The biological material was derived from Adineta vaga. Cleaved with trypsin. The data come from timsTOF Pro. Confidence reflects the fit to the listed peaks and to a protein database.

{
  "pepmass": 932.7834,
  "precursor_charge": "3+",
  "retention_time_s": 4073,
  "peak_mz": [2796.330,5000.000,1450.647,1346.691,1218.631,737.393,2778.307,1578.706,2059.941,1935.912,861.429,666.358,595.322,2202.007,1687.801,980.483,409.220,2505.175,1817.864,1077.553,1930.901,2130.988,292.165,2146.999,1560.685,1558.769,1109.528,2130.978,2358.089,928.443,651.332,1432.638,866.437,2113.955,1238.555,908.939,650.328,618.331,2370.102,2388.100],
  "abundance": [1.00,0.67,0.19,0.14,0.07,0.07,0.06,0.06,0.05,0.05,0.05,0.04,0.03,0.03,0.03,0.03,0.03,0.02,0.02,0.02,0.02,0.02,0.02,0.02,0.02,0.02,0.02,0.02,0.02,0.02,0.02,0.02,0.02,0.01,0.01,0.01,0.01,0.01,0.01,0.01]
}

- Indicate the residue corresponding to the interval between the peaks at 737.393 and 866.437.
  With a residue mass of 129.043, glutamate (E) matches the gap of 129.044.

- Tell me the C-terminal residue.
  Arginine, i.e. R.

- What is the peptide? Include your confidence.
  YKFPNPNPFIQPDEENEAASVAYR [99%]

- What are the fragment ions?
    409.220 y3
  595.322 y5
  666.358 y6
  737.393 y7
  866.437 y8
  980.483 y9
  1109.528 y10
  1238.555 y11
  1450.647 y13
  1578.706 y14
  1935.912 y17
  2146.999 y19
  2358.089 y21
  2505.175 y22
  292.165 b2
  650.328 b5
  861.429 b7
  1218.631 b10
  1346.691 b11
  1558.769 b13
  1687.801 b14
  908.939 b15^2
  1930.901 b16
  2059.941 b17
  2130.978 b18
  2202.007 b19
  2388.100 b21
  1432.638 y13-H2O
  1560.685 y14-H2O
  2113.955 b18-NH3
  2370.102 b21-H2O
  2796.330 precursor

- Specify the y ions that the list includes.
  y3, y5, y6, y7, y8, y9, y10, y11, y13, y14, y17, y19, y21 and y22.

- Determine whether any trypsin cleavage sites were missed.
  1 in total, after K2.

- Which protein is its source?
  Eukaryotic translation initiation factor 3 subunit D (EDS130_LOCUS15682, A0A813TGV4, Adineta ricciae), residues 341 to 364; it is shared, with other genes numbering 1.

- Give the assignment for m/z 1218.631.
  The ion at m/z 1218.631 is b10, corresponding to the first 10 residues (YKFPNPNPFI), charge 1+.